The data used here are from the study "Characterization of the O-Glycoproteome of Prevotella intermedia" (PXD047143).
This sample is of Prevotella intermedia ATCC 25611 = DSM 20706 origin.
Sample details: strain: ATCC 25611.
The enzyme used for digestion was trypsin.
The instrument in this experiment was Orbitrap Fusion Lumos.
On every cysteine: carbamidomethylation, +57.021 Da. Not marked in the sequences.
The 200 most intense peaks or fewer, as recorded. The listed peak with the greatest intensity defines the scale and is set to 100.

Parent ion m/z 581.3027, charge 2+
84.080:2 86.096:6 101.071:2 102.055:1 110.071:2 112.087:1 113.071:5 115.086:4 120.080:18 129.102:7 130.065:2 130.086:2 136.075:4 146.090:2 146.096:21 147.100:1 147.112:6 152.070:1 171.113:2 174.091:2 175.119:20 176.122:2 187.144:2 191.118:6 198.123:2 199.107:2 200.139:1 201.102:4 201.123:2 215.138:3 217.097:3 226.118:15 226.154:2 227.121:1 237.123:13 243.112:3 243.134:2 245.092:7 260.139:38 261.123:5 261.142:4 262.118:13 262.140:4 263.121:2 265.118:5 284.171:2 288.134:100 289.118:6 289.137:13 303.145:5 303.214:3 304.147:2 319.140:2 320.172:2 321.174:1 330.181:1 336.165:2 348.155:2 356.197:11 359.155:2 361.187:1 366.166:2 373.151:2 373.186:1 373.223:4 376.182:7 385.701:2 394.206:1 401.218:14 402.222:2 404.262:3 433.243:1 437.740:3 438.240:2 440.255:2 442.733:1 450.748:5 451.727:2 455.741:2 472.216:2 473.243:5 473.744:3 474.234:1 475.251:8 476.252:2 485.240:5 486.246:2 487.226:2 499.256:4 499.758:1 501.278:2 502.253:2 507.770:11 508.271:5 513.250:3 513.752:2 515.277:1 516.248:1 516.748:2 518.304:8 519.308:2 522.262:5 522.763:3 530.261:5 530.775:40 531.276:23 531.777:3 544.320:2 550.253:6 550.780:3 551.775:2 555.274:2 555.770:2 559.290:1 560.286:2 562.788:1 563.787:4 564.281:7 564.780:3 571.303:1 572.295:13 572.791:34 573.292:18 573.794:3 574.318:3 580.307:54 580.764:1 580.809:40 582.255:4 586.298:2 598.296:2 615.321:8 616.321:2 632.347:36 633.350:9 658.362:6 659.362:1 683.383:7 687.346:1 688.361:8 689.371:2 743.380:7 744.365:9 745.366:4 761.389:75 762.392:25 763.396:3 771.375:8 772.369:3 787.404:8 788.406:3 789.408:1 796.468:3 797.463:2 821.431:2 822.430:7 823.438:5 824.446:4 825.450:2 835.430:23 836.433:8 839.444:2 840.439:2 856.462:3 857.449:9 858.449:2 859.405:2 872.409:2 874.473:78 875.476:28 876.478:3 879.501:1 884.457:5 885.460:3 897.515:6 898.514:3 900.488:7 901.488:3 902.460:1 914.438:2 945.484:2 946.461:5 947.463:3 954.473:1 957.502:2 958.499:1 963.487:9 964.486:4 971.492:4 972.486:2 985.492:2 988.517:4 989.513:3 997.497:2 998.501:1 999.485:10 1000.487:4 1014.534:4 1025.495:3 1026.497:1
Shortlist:
* (+26)-FNIENNTKR [80%]
Peak identities: 84.080: Imm-K-NH3 | 86.096: Imm-L/I | 102.055: Imm-E | 112.087: Imm-R-NH3 | 120.080: Imm-F | 146.096: a1 | 147.100: a1 isotope | 174.091: b1 | 175.119: y1 | 176.122: y1 isotope | 215.138: int. IE-CO | 243.134: int. IE | 260.139: a2 | 261.142: a2 isotope | 288.134: b2 | 289.137: b2 isotope | 303.214: y2 | 373.223: a3 | 401.218: b3 | 402.222: b3 isotope | 404.262: y3 | 437.740: y7++ | 438.240: y7++ isotope | 485.240: b8-H2O++ | 501.278: y4-NH3 | 518.304: y4 | 519.308: y4 isotope | 530.261: b4 | 572.295: precursor-H2O++ | 572.791: precursor-NH3++ | 573.292: precursor-NH3++ isotope | 573.794: precursor-NH3++ 2nd isotope | 615.321: y5-NH3 | 616.321: y5-NH3 isotope | 632.347: y5 | 633.350: y5 isotope | 743.380: y6-H2O | 744.365: y6-NH3 | 745.366: y6-NH3 isotope | 761.389: y6 | 762.392: y6 isotope | 763.396: y6 2nd isotope | 856.462: y7-H2O | 857.449: y7-NH3 | 858.449: y7-NH3 isotope | 874.473: y7 | 875.476: y7 isotope | 876.478: y7 2nd isotope | 971.492: y8-NH3 | 988.517: y8 | 989.513: y8 isotope